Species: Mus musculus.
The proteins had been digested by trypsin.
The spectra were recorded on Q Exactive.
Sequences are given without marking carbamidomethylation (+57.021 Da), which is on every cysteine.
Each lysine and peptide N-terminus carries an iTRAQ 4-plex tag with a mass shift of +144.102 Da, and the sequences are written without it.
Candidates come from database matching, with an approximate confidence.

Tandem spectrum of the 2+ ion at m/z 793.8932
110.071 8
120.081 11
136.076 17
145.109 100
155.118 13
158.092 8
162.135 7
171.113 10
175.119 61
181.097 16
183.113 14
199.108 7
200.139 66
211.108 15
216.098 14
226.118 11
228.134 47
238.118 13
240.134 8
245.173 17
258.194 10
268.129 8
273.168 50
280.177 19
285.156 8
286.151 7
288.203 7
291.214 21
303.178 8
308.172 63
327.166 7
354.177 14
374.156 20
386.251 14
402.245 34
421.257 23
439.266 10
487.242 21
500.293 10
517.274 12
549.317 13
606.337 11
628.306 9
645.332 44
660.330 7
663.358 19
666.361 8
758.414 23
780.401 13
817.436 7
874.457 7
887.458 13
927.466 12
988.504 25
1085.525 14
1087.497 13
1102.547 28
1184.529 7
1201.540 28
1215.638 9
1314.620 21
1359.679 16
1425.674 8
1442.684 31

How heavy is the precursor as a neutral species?
1585.772 Da, which is the difference m/z − 1.00728 multiplied by 2.

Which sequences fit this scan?
QINCFNTNYLR
Estimated confidence: secure, 99%

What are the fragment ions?
120.081 imm(F)
136.076 imm(Y)
145.109 cleaved tag
158.092 y1-NH3
175.119 y1
245.173 a1
273.168 b1
288.203 y2
386.251 b2
500.293 b3
660.330 b4
666.361 y5
780.401 y6
927.466 y7
1087.497 y8
1201.540 y9
1314.620 y10